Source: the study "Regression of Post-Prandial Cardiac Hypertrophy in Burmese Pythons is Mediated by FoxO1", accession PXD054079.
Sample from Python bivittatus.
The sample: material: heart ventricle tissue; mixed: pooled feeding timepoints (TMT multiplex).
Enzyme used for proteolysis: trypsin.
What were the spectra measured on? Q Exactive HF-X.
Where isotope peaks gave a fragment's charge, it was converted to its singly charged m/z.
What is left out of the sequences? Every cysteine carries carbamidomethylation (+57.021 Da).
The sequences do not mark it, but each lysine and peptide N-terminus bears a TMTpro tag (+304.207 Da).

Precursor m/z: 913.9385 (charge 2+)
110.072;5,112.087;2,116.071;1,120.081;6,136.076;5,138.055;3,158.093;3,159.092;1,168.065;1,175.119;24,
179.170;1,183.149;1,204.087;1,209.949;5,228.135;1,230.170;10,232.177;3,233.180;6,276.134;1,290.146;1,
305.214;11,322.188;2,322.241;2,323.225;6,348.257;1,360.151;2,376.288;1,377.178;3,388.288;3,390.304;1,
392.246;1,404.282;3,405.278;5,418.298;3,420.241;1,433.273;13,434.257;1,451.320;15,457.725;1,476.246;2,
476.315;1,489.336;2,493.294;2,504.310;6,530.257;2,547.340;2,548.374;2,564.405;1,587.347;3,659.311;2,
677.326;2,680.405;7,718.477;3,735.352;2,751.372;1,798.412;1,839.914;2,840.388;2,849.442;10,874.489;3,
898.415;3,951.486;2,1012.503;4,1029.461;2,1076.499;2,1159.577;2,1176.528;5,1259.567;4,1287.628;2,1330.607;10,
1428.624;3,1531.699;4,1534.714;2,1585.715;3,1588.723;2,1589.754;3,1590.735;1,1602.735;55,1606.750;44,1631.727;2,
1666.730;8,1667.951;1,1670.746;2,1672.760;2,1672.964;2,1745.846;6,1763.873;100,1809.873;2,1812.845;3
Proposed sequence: QAM(+15.99)FDYFQVSDR - high
Mods: oxidation on M3; Formula: C75[13C]7H120N18[15N]2O25S; Backbone bonds with an ion: 10 of 11; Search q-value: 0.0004; Protein: N-acetyl-D-glucosamine kinase (NAGK, A0A9F2QUN1); Location: 186-197; Order not fixed by the main ion series: F7-Q8
Identified fragments:
R-NH3 immonium 112.087
F immonium 120.081
Y immonium 136.076
y1-NH3 158.093
y1 175.119
y2 290.146
intact tag 305.214
y3-NH3 360.151
y3 377.178
a1 405.278
b1 433.273
y7 2+ 457.725
y4 476.246
a2 476.315
b2 504.310
b3-CH4SO 587.347
y6 751.372
b4 798.412
b5-CH4SO 849.442
b6-CH4SO 1012.503
y8 1029.461
b6 1076.499
b7-CH4SO 1159.577
y9 1176.528
y10-CH4SO 1259.567
b8-CH4SO 1287.628
y11-CH4SO 1330.607